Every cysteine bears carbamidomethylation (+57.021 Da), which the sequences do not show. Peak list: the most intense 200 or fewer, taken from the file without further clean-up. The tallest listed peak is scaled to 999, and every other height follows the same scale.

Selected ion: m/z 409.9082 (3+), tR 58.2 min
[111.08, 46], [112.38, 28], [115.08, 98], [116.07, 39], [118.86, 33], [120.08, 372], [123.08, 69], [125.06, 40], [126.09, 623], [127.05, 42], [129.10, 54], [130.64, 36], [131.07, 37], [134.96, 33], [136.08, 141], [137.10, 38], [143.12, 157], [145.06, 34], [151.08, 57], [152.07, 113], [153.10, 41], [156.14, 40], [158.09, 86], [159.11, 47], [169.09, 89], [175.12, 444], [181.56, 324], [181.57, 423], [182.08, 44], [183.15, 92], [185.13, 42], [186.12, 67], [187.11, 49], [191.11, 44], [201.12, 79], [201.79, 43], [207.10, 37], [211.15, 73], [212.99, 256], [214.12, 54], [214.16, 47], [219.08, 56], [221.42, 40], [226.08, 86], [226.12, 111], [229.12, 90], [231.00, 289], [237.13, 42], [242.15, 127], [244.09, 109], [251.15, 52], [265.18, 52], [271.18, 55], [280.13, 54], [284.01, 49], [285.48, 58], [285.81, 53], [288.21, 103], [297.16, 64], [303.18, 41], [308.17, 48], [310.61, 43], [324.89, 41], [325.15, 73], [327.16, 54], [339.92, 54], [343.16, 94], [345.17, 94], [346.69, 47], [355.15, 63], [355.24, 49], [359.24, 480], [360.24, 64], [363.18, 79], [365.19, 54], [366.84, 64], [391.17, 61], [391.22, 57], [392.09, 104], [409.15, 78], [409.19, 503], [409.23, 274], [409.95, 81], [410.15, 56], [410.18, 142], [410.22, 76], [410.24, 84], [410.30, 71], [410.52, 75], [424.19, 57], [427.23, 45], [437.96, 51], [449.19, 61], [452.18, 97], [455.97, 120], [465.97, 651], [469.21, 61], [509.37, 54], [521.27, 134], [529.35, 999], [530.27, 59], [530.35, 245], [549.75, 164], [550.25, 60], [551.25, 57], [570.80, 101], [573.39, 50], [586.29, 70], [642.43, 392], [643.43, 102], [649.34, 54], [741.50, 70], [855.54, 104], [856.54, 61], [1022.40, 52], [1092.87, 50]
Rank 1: GSVENVIK(ac)AIR (99%)
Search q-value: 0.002; Protein: Glycine--tRNA ligase 1, mitochondrial (GRS1, P38088); Species: Saccharomyces cerevisiae; Measured neutral mass: 1226.703 Da
Fragment matches: 126.09 is immonium K(ac)-NH3 | 127.05 is b2-H2O+ | 143.12 is immonium K(ac) | 145.06 is b2+ | 158.09 is y1-NH3+ | 175.12 is y1+ | 226.12 is b3-H2O+ | 265.18 is y4++ | 271.18 is y2-NH3+ | 288.21 is y2+ | 325.15 is int VEN-H2O | 343.16 is int VEN | 355.24 is int IK(ac)A | 359.24 is y3+ | 360.24 is y3+ iso1 | 469.21 is b5-H2O+ | 529.35 is y4+ | 530.35 is y4+ iso1 | 586.29 is b6+ | 642.43 is y5+ | 643.43 is y5+ iso1 | 741.50 is y6+ | 855.54 is y7+ | 856.54 is y7+ iso1

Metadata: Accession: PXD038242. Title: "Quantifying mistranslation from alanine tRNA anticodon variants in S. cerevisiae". The sample was prepared from Saccharomyces cerevisiae. Experimental condition: material: cells; medium: medium lacking leucine and uracil. Peptides were generated by digestion with trypsin. Instrument: Orbitrap Eclipse (fragmentation by HCD).